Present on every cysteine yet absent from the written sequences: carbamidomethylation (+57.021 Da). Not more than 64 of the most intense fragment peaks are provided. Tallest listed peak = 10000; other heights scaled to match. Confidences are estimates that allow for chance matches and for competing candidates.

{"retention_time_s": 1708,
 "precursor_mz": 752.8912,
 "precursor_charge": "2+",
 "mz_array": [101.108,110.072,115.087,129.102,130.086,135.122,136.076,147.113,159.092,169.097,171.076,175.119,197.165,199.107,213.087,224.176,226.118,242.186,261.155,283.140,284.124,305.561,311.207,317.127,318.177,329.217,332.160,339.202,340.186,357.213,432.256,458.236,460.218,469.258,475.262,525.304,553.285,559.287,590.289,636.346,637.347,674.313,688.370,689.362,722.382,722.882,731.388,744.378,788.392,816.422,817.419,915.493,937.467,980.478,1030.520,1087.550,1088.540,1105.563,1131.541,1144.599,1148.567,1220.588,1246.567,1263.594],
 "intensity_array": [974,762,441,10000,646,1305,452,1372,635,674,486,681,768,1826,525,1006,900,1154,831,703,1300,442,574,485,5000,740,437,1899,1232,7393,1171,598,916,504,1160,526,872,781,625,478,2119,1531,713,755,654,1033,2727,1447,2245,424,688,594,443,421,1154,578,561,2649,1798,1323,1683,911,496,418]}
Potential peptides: {"KLDPAYQVDR[+0.9840]GNK": 0.90}
Modified residues: citrullination on R10
Monoisotopic mass: 1503.7682 Da
Share of listed intensity explained: 65%
Cleavages seen: 10 of 12
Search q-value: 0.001
From protein: Myosin-binding protein C, fast-type (Mybpc2, Q5XKE0)
Protein positions: 256-268
Species: Mus musculus
Labelled peaks: 147.113 is y1, 261.155 is y2, 318.177 is y3, 475.262 is y4, 590.289 is y5, 689.362 is y6, 817.419 is y7, 980.478 is y8, 1148.567 is y10, 1263.594 is y11, 242.186 is b2, 357.213 is b3, 525.304 is b5, 688.370 is b6, 816.422 is b7, 915.493 is b8, 1030.520 is b9, 129.102 is y1-H2O, 130.086 is y1-NH3, 458.236 is y4-NH3, 1131.541 is y10-NH3, 1246.567 is y11-NH3, 224.176 is b2-H2O, 339.202 is b3-H2O, 340.186 is b3-NH3, 101.108 is a1, 329.217 is a3, 744.378 is precursor-NH3++, 169.097 is PA internal, 213.087 is DP internal, 284.124 is DPA internal, 332.160 is PAY internal, 460.218 is PAYQ internal, 559.287 is PAYQV internal, 674.313 is PAYQVD internal, 136.076 is immonium Y

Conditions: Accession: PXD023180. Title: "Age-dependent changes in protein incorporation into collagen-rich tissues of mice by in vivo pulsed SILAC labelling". The sample was prepared from Mus musculus. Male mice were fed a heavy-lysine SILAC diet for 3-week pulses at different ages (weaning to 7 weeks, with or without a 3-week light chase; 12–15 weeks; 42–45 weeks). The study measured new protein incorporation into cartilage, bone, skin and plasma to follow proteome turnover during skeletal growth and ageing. Recorded for this sample: treatment: pulsed SILAC heavy lysine diet. Peptides were produced with trypsin as the protease. Acquired with HCD fragmentation.